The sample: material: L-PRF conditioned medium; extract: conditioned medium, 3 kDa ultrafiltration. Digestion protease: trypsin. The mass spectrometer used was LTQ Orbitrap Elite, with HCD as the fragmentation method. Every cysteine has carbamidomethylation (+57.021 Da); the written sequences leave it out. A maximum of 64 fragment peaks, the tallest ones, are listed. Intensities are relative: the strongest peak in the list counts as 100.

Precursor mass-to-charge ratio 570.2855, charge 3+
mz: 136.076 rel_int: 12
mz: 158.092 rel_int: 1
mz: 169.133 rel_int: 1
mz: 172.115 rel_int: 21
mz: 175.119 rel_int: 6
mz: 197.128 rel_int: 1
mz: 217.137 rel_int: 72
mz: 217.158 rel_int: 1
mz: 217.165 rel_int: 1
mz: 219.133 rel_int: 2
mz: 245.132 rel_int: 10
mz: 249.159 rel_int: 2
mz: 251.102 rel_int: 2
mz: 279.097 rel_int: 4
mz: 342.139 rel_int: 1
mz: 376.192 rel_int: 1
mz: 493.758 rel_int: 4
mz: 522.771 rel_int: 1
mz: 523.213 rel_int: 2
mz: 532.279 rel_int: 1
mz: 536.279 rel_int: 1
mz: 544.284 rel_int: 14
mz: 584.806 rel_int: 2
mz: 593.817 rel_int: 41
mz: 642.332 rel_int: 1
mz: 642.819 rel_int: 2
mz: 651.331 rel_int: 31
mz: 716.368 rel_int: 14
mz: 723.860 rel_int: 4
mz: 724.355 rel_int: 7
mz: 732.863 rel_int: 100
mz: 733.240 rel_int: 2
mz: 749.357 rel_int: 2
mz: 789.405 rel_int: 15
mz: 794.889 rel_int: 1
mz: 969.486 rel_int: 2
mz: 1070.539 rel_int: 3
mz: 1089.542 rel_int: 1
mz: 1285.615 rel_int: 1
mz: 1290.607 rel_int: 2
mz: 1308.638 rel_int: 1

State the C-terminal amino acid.
R = arginine.

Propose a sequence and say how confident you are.
#1 MIYEVSNRPSGVSNR	confident, 99%

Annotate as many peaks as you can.
136.076: immonium Y | 158.092: y1-17 | 175.119: y1 | 217.137: a2 | 245.132: b2 | 376.192: y3 | 493.758: y9^2 | 532.279: y5 | 642.332: y12-18^2 | 642.819: y12-17^2 | 651.331: y12^2 | 716.368: y7 | 723.860: y13-18^2 | 724.355: y13-17^2 | 732.863: y13^2 | 789.405: y14^2 | 969.486: y9-17